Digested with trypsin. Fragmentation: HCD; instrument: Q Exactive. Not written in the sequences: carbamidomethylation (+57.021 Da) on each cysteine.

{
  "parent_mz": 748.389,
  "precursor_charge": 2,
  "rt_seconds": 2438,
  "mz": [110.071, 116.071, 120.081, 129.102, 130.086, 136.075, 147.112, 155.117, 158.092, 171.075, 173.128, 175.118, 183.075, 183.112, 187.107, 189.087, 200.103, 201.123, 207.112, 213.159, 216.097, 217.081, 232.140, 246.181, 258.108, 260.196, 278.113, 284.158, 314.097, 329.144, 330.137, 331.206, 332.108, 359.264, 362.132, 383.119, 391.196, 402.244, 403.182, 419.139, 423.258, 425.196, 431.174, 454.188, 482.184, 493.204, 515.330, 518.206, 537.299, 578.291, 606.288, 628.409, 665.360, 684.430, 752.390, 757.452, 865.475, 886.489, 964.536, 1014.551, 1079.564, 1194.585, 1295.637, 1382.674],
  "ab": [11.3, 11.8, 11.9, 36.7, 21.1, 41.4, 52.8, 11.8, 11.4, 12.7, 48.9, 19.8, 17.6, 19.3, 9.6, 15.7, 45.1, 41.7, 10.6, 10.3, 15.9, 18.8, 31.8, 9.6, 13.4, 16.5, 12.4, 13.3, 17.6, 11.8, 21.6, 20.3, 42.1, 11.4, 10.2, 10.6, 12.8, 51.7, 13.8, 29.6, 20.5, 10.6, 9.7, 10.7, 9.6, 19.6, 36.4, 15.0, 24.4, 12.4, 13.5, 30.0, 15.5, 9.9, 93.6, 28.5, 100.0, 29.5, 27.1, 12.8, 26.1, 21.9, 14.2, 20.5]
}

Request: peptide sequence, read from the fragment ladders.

Precursor m/z 748.389 at 2+ works out to 1494.763 Da neutral mass.

y ions, from the C-terminus, starting at water plus a proton (19.018):
y1 147.112: +128.094 = K
y2 260.196: +113.084 = L/I
y3 423.258: +163.062 = Y
y4 537.299: +114.041 = N
y5 665.360: +128.061 = Q
y6 752.390: +87.030 = S
y7 865.475: +113.085 = L/I
y8 964.536: +99.061 = V
y9 1079.564: +115.028 = D
y10 1194.585: +115.021 = D
y11 1295.637: +101.052 = T
y12 1382.674: +87.037 = S
The whole peptide (MH+) lies 113.10 above the last y ion, matching L/I

This spectrum was matched to ISTDDVLSQNYIK, which has a computed mass of 1494.757 Da. The ladders do not distinguish L from I.

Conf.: very strong, 99%
Fragment annotation: 129.102 (y1-H2O); 130.086 (y1-NH3); 136.075 (imm Y); 147.112 (y1); 171.075 (int. ST-H2O); 173.128 (a2); 183.112 (b2-H2O); 189.087 (int. ST); 201.123 (b2); 213.159 (int. VL); 216.097 (int. SQ); 217.081 (int. TD); 260.196 (y2); 278.113 (int. NY); 284.158 (b3-H2O); 314.097 (int. TDD-H2O); 330.137 (int. SQN); 332.108 (int. TDD); 391.196 (int. NYI); 419.139 (int. STDD); 423.258 (y3); 431.174 (int. TDDV); 493.204 (int. SQNY); 537.299 (y4); 665.360 (y5); 752.390 (y6); 865.475 (y7); 964.536 (y8); 1079.564 (y9); 1194.585 (y10); 1295.637 (y11); 1382.674 (y12)